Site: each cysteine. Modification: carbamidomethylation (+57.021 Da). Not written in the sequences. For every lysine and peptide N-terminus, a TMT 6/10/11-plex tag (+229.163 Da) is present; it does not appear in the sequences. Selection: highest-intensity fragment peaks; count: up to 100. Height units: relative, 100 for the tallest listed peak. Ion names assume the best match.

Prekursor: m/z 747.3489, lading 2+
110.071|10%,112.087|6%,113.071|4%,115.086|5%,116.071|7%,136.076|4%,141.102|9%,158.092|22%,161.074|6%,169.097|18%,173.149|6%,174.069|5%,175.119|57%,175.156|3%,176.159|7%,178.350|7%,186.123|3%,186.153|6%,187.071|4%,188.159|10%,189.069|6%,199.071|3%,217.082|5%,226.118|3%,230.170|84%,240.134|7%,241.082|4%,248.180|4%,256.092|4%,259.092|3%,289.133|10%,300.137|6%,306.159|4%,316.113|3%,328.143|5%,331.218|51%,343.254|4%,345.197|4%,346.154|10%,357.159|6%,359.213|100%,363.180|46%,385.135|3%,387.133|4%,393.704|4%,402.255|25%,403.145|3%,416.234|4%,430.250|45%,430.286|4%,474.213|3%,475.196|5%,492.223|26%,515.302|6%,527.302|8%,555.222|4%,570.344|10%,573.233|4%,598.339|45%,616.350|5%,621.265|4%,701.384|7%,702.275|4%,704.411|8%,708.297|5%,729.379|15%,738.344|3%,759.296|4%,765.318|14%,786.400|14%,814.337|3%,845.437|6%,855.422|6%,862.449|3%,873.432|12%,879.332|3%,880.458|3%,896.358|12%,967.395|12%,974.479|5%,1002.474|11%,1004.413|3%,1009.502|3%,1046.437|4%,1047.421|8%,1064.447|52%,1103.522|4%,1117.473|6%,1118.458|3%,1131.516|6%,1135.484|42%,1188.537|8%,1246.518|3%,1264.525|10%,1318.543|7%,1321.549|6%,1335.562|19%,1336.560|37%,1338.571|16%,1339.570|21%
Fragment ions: 175.119 y1 +R, 306.159 y2 +M, 363.180 y3 +G, 492.223 y4 +E, 621.265 y5 +E, 708.297 y6 +S, 765.318 y7 +G, 896.358 y8 +M, 967.395 y9 +A, 1064.447 y10 +P, 1135.484 y11 +A, 359.213 b1 +E, 430.250 b2 +A, 527.302 b3 +P, 598.339 b4 +A, 729.379 b5 +M, 786.400 b6 +G, 873.432 b7 +S, 1002.474 b8 +E, 1131.516 b9 +E, 1188.537 b10 +G, 158.092 y1-NH3, 289.133 y2-NH3, 346.154 y3-NH3, 474.213 y4-H2O, 475.196 y4-NH3, 879.332 y8-NH3, 1046.437 y10-H2O, 1047.421 y10-NH3, 1117.473 y11-H2O, 1118.458 y11-NH3, 855.422 b7-H2O, 331.218 a1, 402.255 a2, 570.344 a4, 701.384 a5, 845.437 a7, 974.479 a8, 1103.522 a9, 738.344 precursor-H2O²⁺, 141.102 int AP-CO, 161.074 int MG-CO, 169.097 int AP, 187.071 int EG, 189.069 int MG, 199.071 int SE-H2O, 217.082 int SE, 240.134 int APA, 241.082 int EE-H2O, 259.092 int EE, 300.137 int PAM, 316.113 int EEG, 357.159 int PAMG, 403.145 int GSEE, 573.233 int PAMGSE, 112.087 R-NH3 immonium, 230.170 tag ion
Call: EAPAMGSEEGMR
Probability: 0.99
Mods: only the fixed ones | Chemical formula: C57[13C]4H101N16[15N]O22S2 | Mass error: -1.4 ppm | Matched intensity: 76% | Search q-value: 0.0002 | Source protein: Mitotic deacetylase-associated SANT domain protein (MIDEAS, Q6PJG2) | Species: Homo sapiens | Stretches of unproven order: none

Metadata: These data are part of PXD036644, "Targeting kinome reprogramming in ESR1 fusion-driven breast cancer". The study's record names Homo sapiens and Mus musculus. Conditions of this sample: material: patient-derived xenograft tumor; clinical group: ER-positive breast cancer; fraction: 05. Digestion: trypsin. How were the spectra acquired? On LTQ Orbitrap, using HCD.